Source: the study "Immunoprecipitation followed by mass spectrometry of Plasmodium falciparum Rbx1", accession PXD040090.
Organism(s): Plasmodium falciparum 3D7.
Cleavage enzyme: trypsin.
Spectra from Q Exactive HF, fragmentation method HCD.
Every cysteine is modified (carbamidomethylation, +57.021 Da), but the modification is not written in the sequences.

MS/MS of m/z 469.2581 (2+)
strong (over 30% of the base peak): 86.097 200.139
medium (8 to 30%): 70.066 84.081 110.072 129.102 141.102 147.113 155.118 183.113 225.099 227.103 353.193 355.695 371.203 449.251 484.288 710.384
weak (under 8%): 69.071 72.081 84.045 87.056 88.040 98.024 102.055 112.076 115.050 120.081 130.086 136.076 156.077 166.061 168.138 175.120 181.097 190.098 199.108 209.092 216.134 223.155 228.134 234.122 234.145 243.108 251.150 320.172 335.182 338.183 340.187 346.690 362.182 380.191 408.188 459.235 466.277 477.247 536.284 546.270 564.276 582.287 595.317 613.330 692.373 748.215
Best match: NIPELHSK
P(correct): 0.99
Formula: C41H68N12O13 | Explained intensity: 76% | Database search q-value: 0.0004 | Protein match: Inosine-5'-monophosphate dehydrogenase (PF3D7_0920800, Q8I2U5) | Protein's organism: Plasmodium falciparum | Measured neutral mass: 936.502 Da
Peak annotations: 70.066 [imm(P)], 84.045 [imm(E-H2O)], 84.081 [imm(K-NH3)], 86.097 [imm(L/I)], 87.056 [a1], 102.055 [imm(E)], 110.072 [imm(H)], 129.102 [y1-H2O], 130.086 [y1-NH3], 147.113 [y1], 199.108 [int(PE-CO)], 200.139 [a2], 209.092 [int(PE-H2O)], 216.134 [y2-H2O], 223.155 [int(LH-CO)], 225.099 [int(HS)], 227.103 [int(PE)], 228.134 [b2], 234.145 [y2], 251.150 [int(LH)], 320.172 [int(LHS-H2O)], 338.183 [int(LHS)], 340.187 [int(IPE)], 346.690 [y6-H2O(2+)], 353.193 [y3-H2O], 355.695 [y6(2+)], 362.182 [int(ELH-H2O)], 371.203 [y3], 380.191 [int(ELH)], 466.277 [y4-H2O], 477.247 [int(PELH)], 484.288 [y4], 564.276 [int(PELHS)], 595.317 [y5-H2O], 613.330 [y5], 692.373 [y6-H2O], 710.384 [y6]